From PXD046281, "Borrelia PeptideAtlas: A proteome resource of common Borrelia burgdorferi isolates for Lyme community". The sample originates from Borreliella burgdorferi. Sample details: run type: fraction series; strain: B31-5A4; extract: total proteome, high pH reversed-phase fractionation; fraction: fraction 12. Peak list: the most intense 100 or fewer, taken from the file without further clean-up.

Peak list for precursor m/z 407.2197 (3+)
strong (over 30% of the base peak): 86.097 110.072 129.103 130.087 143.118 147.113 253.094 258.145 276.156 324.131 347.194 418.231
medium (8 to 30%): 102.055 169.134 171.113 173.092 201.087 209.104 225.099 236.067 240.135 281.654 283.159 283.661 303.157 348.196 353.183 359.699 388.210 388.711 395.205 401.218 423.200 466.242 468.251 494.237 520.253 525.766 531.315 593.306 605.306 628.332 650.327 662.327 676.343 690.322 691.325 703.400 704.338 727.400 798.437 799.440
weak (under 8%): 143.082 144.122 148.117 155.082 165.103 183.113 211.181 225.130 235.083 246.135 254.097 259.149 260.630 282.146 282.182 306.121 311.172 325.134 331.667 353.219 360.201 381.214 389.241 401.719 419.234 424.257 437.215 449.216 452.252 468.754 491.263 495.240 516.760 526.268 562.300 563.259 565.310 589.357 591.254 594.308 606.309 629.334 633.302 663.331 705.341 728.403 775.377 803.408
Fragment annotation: [(147.113, "y_1 +K"), (276.156, "y_2 +E"), (389.241, "y_3 +L"), (605.306, "y_5 +ES"), (303.157, "y_5²⁺"), (676.343, "y_6 +A"), (388.210, "y_7²⁺ +V"), (129.103, "y_1-H2O"), (130.087, "y_1-NH3"), (258.145, "y_2-H2O"), (225.130, "b_2-H2O"), (401.218, "parent-H2O³⁺"), (86.097, "immonium L/I"), (102.055, "immonium E"), (148.117, "y_1 13C"), (259.149, "y_2-H2O 13C"), (388.711, "y_7²⁺ 13C"), (606.309, "y_5 13C")]
Rank 1: KNW[+15.9949]VAESLEK, 90%
Mods: oxidation on W3
Chemical formula: C54H86N14O18
Theoretical neutral mass: 1218.6245 Da
Mass error: +10.5 ppm
Explained intensity: 27%
Observed mass: 1218.637 Da
Residues whose order the peaks leave open: K1-W3, E6-S7